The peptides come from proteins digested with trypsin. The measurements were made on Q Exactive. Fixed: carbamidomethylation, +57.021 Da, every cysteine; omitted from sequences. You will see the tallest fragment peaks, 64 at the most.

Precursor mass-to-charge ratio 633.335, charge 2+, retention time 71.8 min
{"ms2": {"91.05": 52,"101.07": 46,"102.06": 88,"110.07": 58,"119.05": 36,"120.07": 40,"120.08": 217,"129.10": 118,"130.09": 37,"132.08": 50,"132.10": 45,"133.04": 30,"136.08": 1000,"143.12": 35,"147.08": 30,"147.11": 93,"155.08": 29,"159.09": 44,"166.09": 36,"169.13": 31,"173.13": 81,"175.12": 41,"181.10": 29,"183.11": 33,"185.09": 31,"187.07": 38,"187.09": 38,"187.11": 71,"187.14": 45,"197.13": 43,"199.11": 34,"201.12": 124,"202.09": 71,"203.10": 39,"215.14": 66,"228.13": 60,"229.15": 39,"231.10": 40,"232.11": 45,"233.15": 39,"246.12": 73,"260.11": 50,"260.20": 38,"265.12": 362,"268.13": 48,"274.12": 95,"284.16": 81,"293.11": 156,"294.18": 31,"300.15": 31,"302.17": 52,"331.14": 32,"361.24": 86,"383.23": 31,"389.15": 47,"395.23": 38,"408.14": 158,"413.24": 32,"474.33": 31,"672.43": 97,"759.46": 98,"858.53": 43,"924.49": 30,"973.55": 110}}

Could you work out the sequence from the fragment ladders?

Precursor m/z 633.335, charge 2+, neutral mass 1264.655 Da.

For the y series, read from the C-terminus and start from water plus a proton (19.018):
y1 147.11: +128.09 = K
y2 260.20: +113.09 = L/I
y3 361.24: +101.04 = T
y4 474.33: +113.09 = L/I
y6 672.43: +198.10 = perhaps P + T (order unknown)
y7 759.46: +87.03 = S
y8 858.53: +99.07 = V
y9 973.55: +115.02 = D
Mass difference, last y ion to MH+: 292.11 = perhaps E + Y (order unknown)

b series from the N-terminal end, starting value H+ (1.007):
b2 293.11: +292.10 = perhaps E + Y (order unknown)
b3 408.14: +115.03 = D

Combined: [292.10]DVS[198.10]LTLK. These steps give only the mass of each gap. Read L as L or I.

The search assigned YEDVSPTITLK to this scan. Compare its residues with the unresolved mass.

- YE: calculated 292.106, observed 292.10
- PT: calculated 198.100, observed 198.10
Whole peptide: calculated 1264.655 Da, measured 1264.655.

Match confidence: 99%
Fragment assignments: {"Imm-E": 102.06, "y1-H2O+": 129.10, "y1-NH3+": 130.09, "Imm-Y": 136.08, "y1+": 147.11, "int(PT-H2O)": 181.10, "int(SP)": 185.09, "int(VS)": 187.11, "int(TI-CO)": 187.14, "int(TI-H2O)": 197.13, "int(PT)": 199.11, "int(TI)": 215.14, "y2+": 260.20, "a2+": 265.12, "int(VSP)": 284.16, "b2+": 293.11, "y3+": 361.24, "b3+": 408.14, "int(PTIT)": 413.24, "y4+": 474.33, "y6+": 672.43, "y7+": 759.46, "y8+": 858.53, "y9+": 973.55}